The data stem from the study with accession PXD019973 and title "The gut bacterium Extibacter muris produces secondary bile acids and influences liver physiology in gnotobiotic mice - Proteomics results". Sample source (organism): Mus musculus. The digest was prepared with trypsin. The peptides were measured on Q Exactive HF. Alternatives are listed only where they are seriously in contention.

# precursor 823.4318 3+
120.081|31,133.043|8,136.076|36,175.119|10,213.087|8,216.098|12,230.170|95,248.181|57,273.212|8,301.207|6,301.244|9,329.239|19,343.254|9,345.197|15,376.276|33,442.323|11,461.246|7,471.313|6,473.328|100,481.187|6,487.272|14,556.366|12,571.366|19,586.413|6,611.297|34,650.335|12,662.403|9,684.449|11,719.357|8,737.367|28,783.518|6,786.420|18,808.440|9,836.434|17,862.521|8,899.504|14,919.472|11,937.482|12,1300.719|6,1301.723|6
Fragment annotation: Imm-F = 120.08, Imm-Y = 136.08, int(NT) = 216.10, cleaved tag = 230.17, a1 = 273.21, b1 = 301.21, y1 = 376.28, y2 = 473.33, b3 = 487.27, y3 = 586.41, b4 = 650.34, b5-H2O = 719.36, b5 = 737.37, a6 = 808.44, b6 = 836.43, b7-H2O = 919.47, b7 = 937.48
Likeliest peptide: [+229.1629]-AGEYSVTYDGFNTFTIPK[+229.1629]
Probability: 0.99
Error: +2.4 ppm
Intensity explained: 59%
Backbone bonds with an ion: 9 of 17
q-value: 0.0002
Stretches of unproven order: G2-E3, Y8-T15